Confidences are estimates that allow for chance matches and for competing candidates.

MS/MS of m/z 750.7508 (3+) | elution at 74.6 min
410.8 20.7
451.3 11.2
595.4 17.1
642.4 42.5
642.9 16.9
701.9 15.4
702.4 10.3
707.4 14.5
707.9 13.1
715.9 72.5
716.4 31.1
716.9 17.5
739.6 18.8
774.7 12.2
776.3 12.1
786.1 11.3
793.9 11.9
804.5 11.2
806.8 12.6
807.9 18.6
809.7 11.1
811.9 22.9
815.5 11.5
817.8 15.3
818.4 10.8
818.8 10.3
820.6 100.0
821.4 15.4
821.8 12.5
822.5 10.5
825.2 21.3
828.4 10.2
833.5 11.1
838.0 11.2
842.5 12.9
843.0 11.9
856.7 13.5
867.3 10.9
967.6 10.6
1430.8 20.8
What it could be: {"[+304.2071]-LHNLNSNWFPQGSK[+304.2071]": "very likely"}
Formula: C90[13C]14H158N24[15N]4O27 | Monoisotopic mass: 2249.2202 Da | Precursor error: +4.6 ppm | Matched intensity: 43% | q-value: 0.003 | Stretches of unproven order: L1-W8, P10-Q11, G12-S13
Fragment assignments: 410.8 y5++; 451.3 y1; 595.4 y3; 642.4 b8++; 715.9 b9++; 820.6 y5; 821.4 y5 isotope; 828.4 b11++; 967.6 y6; 1430.8 b9

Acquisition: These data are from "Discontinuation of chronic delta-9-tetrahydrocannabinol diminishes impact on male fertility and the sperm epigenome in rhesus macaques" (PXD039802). Source species: Macaca mulatta. Seminal fluid proteins digested on S-Trap micro with trypsin, labelled with TMTpro 18-plex in two plexes with pooled references; 2D reversed-phase fractionation (20 fractions), 140-min LC, Orbitrap Fusion SPS-MS3. Conditions of this sample: run type: fraction series; material: seminal fluid; mixed conditions: pre-THC, moderate THC, heavy THC and post-discontinuation samples plus pooled reference. Proteins were subjected to digestion with trypsin. Acquired on Orbitrap Fusion. Fragment masses are of low resolution, good to about 0.5 m/z.